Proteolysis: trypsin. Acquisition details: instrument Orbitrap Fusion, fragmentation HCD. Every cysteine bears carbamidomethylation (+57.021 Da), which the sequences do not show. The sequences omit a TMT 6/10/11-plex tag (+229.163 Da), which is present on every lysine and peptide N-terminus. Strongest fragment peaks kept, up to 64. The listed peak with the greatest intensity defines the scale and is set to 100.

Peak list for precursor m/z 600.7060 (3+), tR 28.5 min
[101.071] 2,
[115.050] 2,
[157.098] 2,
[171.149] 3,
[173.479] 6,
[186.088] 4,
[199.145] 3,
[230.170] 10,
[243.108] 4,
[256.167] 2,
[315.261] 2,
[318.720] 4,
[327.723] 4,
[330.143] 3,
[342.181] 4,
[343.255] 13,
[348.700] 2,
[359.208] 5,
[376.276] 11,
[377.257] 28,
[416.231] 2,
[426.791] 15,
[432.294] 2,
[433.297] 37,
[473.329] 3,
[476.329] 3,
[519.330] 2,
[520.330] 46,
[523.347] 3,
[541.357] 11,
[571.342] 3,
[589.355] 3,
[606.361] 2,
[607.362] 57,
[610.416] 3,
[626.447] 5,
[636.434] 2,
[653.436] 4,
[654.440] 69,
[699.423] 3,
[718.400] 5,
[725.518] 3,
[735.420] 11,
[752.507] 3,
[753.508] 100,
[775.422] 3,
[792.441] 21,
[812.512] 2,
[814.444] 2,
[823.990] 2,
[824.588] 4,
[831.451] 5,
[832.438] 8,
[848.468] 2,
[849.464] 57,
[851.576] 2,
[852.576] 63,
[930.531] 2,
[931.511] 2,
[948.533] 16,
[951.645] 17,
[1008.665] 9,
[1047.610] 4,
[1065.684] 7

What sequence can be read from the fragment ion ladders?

The precursor appears at m/z 600.7060 with charge 3+; its neutral mass is 1799.096 Da.

y series from the C-terminal end, starting value H2O + H+ (19.018):
y1 376.276: +357.258 = K(+229.16)
y2 433.297: +57.021 = G
y3 520.330: +87.033 = S
y4 607.362: +87.032 = S
y5 735.420: +128.058 = Q
y6 792.441: +57.021 = G
y7 849.464: +57.023 = G
y8 948.533: +99.069 = V
y9 1047.610: +99.077 = V
Last y ion to whole peptide (MH+): 752.49 = a stretch that the mass alone does not identify

The b-ion series, read from the N-terminus, with a start of 1.007 (one proton):
b1 343.255: +342.248 = L/I with the terminal +229.16
b3 541.357: +198.102 = a gap that may be P + T (this step gives no order)
b4 654.440: +113.083 = L/I
b5 753.508: +99.068 = V
b6 852.576: +99.068 = V
b7 951.645: +99.069 = V
b8 1008.665: +57.020 = G
b9 1065.684: +57.019 = G

Sequence with mass gaps: L<gap 198.102>LVVVGGQSSGK. Any L could be I.

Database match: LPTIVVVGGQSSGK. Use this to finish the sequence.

PT weighs 198.100, for the gap of 198.102.
Whole peptide: calculated 1799.092 Da, measured 1799.096.

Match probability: 99%
Peak identities: {"376.276": "y1", "433.297": "y2", "520.330": "y3", "607.362": "y4", "735.420": "y5", "792.441": "y6", "849.464": "y7", "948.533": "y8", "1047.610": "y9", "343.255": "b1", "541.357": "b3", "654.440": "b4", "753.508": "b5", "852.576": "b6", "951.645": "b7", "1008.665": "b8", "1065.684": "b9", "589.355": "y4-H2O", "718.400": "y5-NH3", "359.208": "y5-H2O²⁺", "775.422": "y6-NH3", "831.451": "y7-H2O", "832.438": "y7-NH3", "416.231": "y7-H2O²⁺", "931.511": "y8-NH3", "523.347": "b3-H2O", "636.434": "b4-H2O", "315.261": "a1", "626.447": "a4", "725.518": "a5", "115.050": "int(GG)", "157.098": "int(VG)", "171.149": "int(VV-CO)", "186.088": "int(GQ)", "199.145": "int(VV)", "243.108": "int(GGQ)", "256.167": "int(VVG)", "330.143": "int(GGQS)", "101.071": "Imm-Q", "230.170": "whole tag"}